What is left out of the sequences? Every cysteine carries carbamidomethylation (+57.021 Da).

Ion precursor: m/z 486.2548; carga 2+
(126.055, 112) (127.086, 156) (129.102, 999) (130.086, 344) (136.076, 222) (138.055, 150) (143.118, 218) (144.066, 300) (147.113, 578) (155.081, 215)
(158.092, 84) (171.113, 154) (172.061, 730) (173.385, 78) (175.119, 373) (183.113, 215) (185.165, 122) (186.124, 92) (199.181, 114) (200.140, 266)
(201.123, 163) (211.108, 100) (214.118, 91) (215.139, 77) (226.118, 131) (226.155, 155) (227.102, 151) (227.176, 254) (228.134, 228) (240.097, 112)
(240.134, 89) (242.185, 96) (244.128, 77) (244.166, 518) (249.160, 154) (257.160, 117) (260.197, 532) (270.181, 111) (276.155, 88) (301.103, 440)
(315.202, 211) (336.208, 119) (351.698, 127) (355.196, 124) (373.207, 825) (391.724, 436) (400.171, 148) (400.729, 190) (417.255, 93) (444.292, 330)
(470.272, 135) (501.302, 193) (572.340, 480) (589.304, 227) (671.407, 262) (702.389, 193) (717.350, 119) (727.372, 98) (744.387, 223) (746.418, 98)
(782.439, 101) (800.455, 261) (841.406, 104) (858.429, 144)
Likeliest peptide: [+42.0106]-EEVLTNPK
Assignment confidence: 95%
Not ruled out: nothing close
Mods: acetylation on the N-terminus
Elemental formula: C42H70N10O16
Mass error: -2.1 ppm
Share of listed intensity explained: 42%
Backbone bonds with an ion: 5 of 7
Residues the ladder does not order: L4-N6
Interpreted peaks: 147.113 (y1); 244.166 (y2); 572.340 (y5); 671.407 (y6); 336.208 (y6(2+)); 800.455 (y7); 400.729 (y7(2+)); 172.061 (b1); 301.103 (b2); 400.171 (b3); 129.102 (y1-18); 130.086 (y1-17); 226.155 (y2-18); 782.439 (y7-18); 391.724 (y7-18(2+)); 144.066 (a1)

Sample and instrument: Experimental condition: organism: human gut microbiota; material: fecal microbes (stool). Digestion was done with trypsin. Precursors were fragmented using HCD; instrument: Orbitrap Fusion.